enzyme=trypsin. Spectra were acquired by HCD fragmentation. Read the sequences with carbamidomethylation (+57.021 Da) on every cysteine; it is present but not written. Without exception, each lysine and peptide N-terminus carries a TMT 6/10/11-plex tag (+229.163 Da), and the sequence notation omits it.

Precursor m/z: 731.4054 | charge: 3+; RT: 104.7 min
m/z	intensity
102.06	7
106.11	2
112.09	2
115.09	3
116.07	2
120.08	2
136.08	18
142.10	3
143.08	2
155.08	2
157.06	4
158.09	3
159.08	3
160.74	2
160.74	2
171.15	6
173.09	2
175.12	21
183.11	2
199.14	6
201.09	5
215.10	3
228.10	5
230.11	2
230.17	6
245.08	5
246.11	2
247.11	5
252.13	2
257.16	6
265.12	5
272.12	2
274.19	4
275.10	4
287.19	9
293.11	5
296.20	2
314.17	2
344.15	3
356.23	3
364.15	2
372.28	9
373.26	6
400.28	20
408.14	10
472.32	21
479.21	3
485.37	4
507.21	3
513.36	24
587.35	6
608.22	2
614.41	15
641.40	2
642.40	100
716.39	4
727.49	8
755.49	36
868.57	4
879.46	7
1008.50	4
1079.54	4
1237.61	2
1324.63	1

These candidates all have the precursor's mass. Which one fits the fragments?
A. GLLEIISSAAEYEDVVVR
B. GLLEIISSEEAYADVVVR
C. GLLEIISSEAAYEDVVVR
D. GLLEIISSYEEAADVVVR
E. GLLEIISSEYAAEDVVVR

Answer: A
Counting the matched b and y ions gives 17 for A, 13 for B, 15 for C, 13 for D and 14 for E.

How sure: 0.99
Fragment assignments: y1 at 175.12, y2 at 274.19, y3 at 373.26, y4 at 472.32, y5 at 587.35, y6 at 716.39, y7 at 879.46, y8 at 1008.50, y9 at 1079.54, y11 at 1237.61, y12 at 1324.63, b1 at 287.19, b2 at 400.28, b3 at 513.36, b4 at 642.40, b5 at 755.49, b6 at 868.57, y1-NH3 at 158.09, y2-NH3 at 257.16, y3-NH3 at 356.23, a2 at 372.28, a3 at 485.37, a4 at 614.41, a5 at 727.49, int AA-CO at 115.09, int AA at 143.08, int SA at 159.08, int VV-CO at 171.15, int AE-CO at 173.09, int VV at 199.14, int AE at 201.09, int DV at 215.10, int SSA-H2O at 228.10, int SAA at 230.11, int ED at 245.08, int SSA at 246.11, int EY-CO at 265.12, int AAE at 272.12, int EY-H2O at 275.10, int EY at 293.11, int DVV at 314.17, int EDV at 344.15, int AEY at 364.15, int YED at 408.14, int YEDV at 507.21, imm. E at 102.06, imm. R-NH3 at 112.09, imm. Y at 136.08, intact tag at 230.17